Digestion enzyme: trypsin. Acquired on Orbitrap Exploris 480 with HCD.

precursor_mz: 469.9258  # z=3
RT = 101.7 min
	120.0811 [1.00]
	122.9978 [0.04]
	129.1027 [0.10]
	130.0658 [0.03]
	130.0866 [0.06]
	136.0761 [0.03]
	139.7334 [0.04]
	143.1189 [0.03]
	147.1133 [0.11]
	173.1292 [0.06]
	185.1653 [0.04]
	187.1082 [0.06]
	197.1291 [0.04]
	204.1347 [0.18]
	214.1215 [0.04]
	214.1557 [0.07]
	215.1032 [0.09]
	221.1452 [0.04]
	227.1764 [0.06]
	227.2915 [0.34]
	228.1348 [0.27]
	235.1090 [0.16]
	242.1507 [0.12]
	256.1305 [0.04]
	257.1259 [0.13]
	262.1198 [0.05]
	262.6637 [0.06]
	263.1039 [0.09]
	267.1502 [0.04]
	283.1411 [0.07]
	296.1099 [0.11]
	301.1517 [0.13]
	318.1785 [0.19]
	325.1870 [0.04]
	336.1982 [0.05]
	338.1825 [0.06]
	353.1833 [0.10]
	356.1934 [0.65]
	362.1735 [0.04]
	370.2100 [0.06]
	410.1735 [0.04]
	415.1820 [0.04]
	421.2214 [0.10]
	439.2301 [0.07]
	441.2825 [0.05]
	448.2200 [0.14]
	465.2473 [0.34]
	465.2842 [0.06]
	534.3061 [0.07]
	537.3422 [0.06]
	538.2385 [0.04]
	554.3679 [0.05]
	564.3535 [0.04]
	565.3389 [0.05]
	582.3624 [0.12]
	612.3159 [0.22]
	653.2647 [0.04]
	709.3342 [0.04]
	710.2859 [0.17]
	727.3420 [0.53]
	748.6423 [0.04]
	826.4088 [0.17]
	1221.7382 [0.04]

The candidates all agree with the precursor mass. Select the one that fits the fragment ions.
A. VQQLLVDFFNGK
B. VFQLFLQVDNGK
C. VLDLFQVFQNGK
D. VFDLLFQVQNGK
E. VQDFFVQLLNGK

A - VQQLLVDFFNGK.

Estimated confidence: high
Fragment ions: [(120.0811, "Imm-F"), (356.1934, "b3"), (727.3420, "y6"), (465.2473, "y4"), (228.1348, "b2"), (612.3159, "y5"), (318.1785, "y3"), (204.1347, "y2"), (826.4088, "y7"), (235.1090, "DF-CO internal"), (448.2200, "y4-NH3"), (257.1259, "QQ internal"), (301.1517, "y3-NH3"), (242.1507, "QL internal"), (582.3624, "b5"), (147.1133, "y1"), (129.1027, "y1-H2O"), (215.1032, "VD internal"), (263.1039, "DF internal"), (214.1557, "QL-CO internal"), (370.2100, "QQL internal"), (187.1082, "y2-NH3"), (338.1825, "b3-H2O"), (130.0866, "y1-NH3"), (227.1764, "LL internal"), (554.3679, "a5"), (565.3389, "b5-NH3"), (262.1198, "FN internal"), (410.1735, "DFF internal"), (564.3535, "b5-H2O"), (709.3342, "y6-H2O"), (362.1735, "VDF internal")]